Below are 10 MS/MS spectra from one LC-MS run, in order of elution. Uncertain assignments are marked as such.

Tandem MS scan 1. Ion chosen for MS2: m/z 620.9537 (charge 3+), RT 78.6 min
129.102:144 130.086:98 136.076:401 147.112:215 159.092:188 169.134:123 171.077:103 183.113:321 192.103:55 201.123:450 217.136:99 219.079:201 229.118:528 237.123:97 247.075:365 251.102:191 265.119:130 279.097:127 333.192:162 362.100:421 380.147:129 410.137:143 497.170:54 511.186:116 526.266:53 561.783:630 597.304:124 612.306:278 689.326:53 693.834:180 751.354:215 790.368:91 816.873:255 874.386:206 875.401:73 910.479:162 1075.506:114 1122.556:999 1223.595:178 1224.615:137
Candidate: IDMDYTPDK[+57.0215]QYTWK (medium, 70%)
Ion assignments: 129.102: y1-18 | 130.086: y1-17 | 136.076: imm. Y | 147.112: y1 | 159.092: imm. W | 201.123: a2 | 219.079: internal DM-28 | 229.118: b2 | 237.123: internal YT-28 | 247.075: internal DM | 251.102: internal DY-28 | 265.119: internal YT | 279.097: internal DY | 333.192: y2 | 362.100: internal DMD | 380.147: internal DYT | 410.137: internal MDY | 511.186: internal MDYT | 526.266: internal PDK[+57.0215]Q | 561.783: y8^2 | 597.304: y4 | 612.306: y9^2 | 689.326: internal PDK[+57.0215]QY | 693.834: y10^2 | 751.354: y11^2 | 790.368: internal PDK[+57.0215]QYT | 816.873: y12^2 | 874.386: y13^2 | 910.479: y6 | 1122.556: y8 | 1223.595: y9

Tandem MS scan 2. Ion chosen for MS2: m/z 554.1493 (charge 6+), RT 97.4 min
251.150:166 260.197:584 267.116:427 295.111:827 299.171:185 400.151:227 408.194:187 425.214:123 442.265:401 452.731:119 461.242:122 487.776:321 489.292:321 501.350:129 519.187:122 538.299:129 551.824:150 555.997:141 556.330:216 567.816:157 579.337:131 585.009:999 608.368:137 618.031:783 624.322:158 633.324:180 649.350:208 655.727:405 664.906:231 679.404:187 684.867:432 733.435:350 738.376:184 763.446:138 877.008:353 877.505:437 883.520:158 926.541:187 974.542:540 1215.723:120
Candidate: QAVVDKNPSVSSAALVSSLHLLKPNFDVVKR at M+1 (fairly high, 85%)
Ion assignments: 251.150: internal LH | 299.171: b3 | 425.214: internal SSLH | 442.265: internal VVDK | 461.242: b9-18^2 | 487.776: y8^2 | 489.292: y12^3 | 501.350: y4 | 551.824: y9^2 | 555.997: y14^3 | 556.330: y14^3 M+1 | 585.009: y15^3 | 608.368: y10^2 | 618.031: y16^3 | 633.324: b13-18^2 | 655.727: y17^3 | 664.906: y11^2 | 679.404: y18^3 | 733.435: y12^2 | 738.376: b7-17 | 763.446: y6 | 877.008: y15^2 | 877.505: y15^2 M+1 | 926.541: y16^2 | 974.542: y8 | 1215.723: y10

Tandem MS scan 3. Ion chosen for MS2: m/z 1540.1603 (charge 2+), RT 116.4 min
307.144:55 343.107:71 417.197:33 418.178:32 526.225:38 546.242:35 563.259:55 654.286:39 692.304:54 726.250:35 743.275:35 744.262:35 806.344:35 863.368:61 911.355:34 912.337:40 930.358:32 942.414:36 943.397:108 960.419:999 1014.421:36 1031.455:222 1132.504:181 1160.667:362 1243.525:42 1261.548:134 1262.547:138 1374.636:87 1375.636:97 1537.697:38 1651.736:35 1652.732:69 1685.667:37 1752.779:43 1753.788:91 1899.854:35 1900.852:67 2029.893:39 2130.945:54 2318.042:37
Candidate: EC[+57.0215]AANGGTWTEFTNYLETAPGNEQQC[+57.0215]K at M+3 (fairly high, 85%); EC[+57.0215]AANGGTWTEFTN[+0.9840]YLETAPGNEQQC[+57.0215]K at M+2 (very low, 10%)
A deamidated peptide is hard to tell from a heavier isotope of the unmodified one.
Ion assignments for the leading candidate: 307.144: y2 | 343.107: b3-18 | 418.178: y3-17 | 526.225: internal FTNY | 563.259: y4 | 654.286: internal PGNEQQ | 692.304: y5 | 743.275: b8-18 | 744.262: b8-17 | 806.344: y6 | 863.368: y7 | 942.414: y8-18 | 943.397: y8-17 | 960.419: y8 | 1014.421: y9-17 | 1031.455: y9 | 1132.504: y10 | 1243.525: y11-18 | 1261.548: y11 | 1262.547: y11 M+1 | 1374.636: y12 | 1375.636: y12 M+1 | 1537.697: y13 | 1651.736: y14 | 1652.732: y14 M+1 | 1685.667: b15-17 | 1752.779: y15 | 1753.788: y15 M+1 | 1899.854: y16 | 1900.852: y16 M+1

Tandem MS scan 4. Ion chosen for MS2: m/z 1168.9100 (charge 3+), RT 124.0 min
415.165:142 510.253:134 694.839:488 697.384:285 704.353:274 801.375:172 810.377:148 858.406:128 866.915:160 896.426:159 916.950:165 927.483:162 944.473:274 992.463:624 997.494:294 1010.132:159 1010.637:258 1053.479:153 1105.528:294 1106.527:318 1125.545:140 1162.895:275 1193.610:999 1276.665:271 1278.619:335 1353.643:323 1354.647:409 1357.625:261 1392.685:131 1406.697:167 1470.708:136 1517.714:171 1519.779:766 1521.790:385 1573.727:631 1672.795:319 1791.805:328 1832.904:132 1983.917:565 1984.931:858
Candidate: YTNRDDNLLSLTIPMDAVLNKEEFAEYEAK at M+2 (low, 60%)
Ion assignments: 415.165: internal PMDA | 510.253: y4 | 694.839: b12-18^2 | 992.463: y17^2 | 1105.528: b9 | 1106.527: b9 M+1 | 1357.625: y11 | 1406.697: b12 | 1470.708: y12 | 1519.779: b13 | 1983.917: y17 | 1984.931: y17 M+1

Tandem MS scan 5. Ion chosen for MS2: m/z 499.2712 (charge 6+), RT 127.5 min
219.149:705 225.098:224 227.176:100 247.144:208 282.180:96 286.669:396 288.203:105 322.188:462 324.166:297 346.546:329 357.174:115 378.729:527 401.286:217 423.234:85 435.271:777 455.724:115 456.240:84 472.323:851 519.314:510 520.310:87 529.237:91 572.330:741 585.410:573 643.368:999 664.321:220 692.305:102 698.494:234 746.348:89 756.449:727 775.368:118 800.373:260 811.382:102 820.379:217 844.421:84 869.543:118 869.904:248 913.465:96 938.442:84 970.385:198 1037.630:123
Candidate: VFDGNKNYYDVVSHVITPAIIAHFIR at M+2 (medium, 75%); VFDGNKN[+0.9840]YYDVVSHVITPAIIAHFIR at M+1 (very low, 10%); VFDGN[+0.9840]KNYYDVVSHVITPAIIAHFIR at M+1 (very low, 5%)
A deamidated peptide is hard to tell from a heavier isotope of the unmodified one.
Ion assignments for the leading candidate: 219.149: a2 | 225.098: internal SH | 227.176: internal II | 247.144: b2 | 282.180: internal PAI | 286.669: y4^2 | 288.203: y2 | 322.188: y5^2 | 324.166: internal VSH | 346.546: y9^3 | 378.729: y6^2 | 423.234: internal VVSH | 435.271: y3 | 519.314: y9^2 | 572.330: y4 | 643.368: y5 | 756.449: y6 | 775.368: b7 | 869.543: y7 | 938.442: b8 | 1037.630: y9

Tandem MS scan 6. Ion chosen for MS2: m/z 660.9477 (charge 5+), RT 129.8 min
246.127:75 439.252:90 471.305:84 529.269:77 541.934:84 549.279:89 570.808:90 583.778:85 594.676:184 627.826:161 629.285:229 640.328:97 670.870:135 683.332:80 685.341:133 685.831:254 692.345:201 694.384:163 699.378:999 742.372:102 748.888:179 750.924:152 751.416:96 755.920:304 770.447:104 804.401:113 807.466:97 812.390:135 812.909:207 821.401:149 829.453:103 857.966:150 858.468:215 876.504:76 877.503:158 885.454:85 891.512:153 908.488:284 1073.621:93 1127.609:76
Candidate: YLRDHPEVSC[+57.0215]LLTGFLGSILQERPENVR at M+2 (fairly high, 90%)
Ion assignments: 570.808: y9^2 | 629.285: b10^2 | 670.870: y11^2 | 685.341: b5 | 685.831: b11^2 | 699.378: y12^2 | 742.372: b12^2 | 755.920: y13^2 | 821.401: b14^2 | 829.453: y14^2 | 857.966: y15^2 | 858.468: y15^2 M+1 | 908.488: y16^2

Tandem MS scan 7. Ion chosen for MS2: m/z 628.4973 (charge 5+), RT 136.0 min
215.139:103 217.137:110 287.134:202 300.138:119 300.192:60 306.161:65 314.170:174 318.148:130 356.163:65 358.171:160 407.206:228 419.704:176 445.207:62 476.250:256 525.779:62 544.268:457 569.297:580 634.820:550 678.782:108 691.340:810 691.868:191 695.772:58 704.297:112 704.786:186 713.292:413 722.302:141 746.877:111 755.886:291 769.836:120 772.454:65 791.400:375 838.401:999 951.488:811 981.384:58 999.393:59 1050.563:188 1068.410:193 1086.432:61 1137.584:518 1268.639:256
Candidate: ATNASNSGHPTSC[+57.0215]ASIAELMSVLFFHTMR at M+1 (high, 98%)
Ion assignments: 287.134: b3 | 300.138: internal MSV-18 | 300.192: internal SVL | 306.161: y2 | 314.170: internal IAE | 318.148: internal MSV | 358.171: b4 | 407.206: y3 | 419.704: y6^2 | 445.207: b5 | 476.250: y7^2 | 525.779: y8^2 | 544.268: y4 | 569.297: y9^2 | 634.820: y10^2 | 678.782: b14^2 | 691.340: y5 | 713.292: b15-18^2 | 722.302: b15^2 | 746.877: y12-18^2 | 755.886: y12^2 | 769.836: b16-18^2 | 791.400: y13^2 | 838.401: y6 | 951.488: y7 | 1050.563: y8 | 1137.584: y9 | 1268.639: y10

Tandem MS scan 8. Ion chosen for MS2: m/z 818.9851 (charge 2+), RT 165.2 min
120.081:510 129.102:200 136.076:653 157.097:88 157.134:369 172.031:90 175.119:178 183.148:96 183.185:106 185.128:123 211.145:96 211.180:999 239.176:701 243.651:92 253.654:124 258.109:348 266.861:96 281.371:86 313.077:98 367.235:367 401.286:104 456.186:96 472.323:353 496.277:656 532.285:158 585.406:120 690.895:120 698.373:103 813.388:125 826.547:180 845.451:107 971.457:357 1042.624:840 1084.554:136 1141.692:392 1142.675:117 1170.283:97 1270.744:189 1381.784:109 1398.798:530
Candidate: [+26.0157]-IVQEVSEQLIALLR (fairly high, 85%)
Ion assignments: 157.134: internal IA-28 | 175.119: y1 | 185.128: internal IA | 211.180: a2 | 239.176: b2 | 258.109: internal QE | 367.235: b3 | 401.286: y3 | 472.323: y4 | 496.277: b4 | 585.406: y5 | 690.895: y12-18^2 | 826.547: y7 | 1042.624: y9 | 1141.692: y10 | 1270.744: y11 | 1381.784: y12-17 | 1398.798: y12

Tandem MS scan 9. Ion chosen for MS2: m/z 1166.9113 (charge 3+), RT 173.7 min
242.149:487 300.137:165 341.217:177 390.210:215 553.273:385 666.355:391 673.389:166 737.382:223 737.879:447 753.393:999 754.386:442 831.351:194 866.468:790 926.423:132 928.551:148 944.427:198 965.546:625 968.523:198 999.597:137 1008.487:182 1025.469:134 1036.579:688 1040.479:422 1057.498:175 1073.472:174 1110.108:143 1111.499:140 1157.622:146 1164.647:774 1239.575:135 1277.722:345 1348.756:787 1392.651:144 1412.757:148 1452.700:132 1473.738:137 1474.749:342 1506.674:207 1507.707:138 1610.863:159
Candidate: EKMTQIMFETFN[+0.9840]SPAMYVAIQAVLSLYASGR at M+1 (medium, 70%); EKMTQIMFETFNSPAMYVAIQAVLSLYASGR at M+2 (very low, 15%)
A deamidated peptide is hard to tell from a heavier isotope of the unmodified one.
Ion assignments for the leading candidate: 242.149: internal QI | 300.137: internal PAM | 390.210: y4 | 553.273: y5 | 666.355: y6 | 753.393: y7 | 866.468: y8 | 944.427: b16^2 | 965.546: y9 | 1036.579: y10 | 1164.647: y11 | 1239.575: b10 | 1277.722: y12 | 1348.756: y13 | 1610.863: y15

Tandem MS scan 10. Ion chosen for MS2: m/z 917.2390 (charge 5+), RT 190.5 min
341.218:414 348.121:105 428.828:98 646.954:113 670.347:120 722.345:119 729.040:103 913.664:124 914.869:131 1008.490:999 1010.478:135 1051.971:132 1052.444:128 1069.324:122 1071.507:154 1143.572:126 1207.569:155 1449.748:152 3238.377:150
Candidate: QLVPTMC[+57.0215]GMPLNMHLISSMVSDVTMDLQIEAQPSWWSFAK at M+3 (low, 50%)
Ion assignments: 341.218: b3 | 348.121: internal TMD | 670.347: b6 | 1008.490: y8 | 1010.478: y17-18^2 | 1071.507: b19^2 | 1207.569: y10

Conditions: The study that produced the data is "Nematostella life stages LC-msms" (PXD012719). The sample was obtained from Nematostella vectensis. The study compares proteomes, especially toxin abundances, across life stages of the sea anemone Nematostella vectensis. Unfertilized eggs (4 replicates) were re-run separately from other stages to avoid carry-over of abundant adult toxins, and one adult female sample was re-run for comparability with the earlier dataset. The sample was digested using trypsin. Fragmentation by HCD; spectra measured on Q Exactive.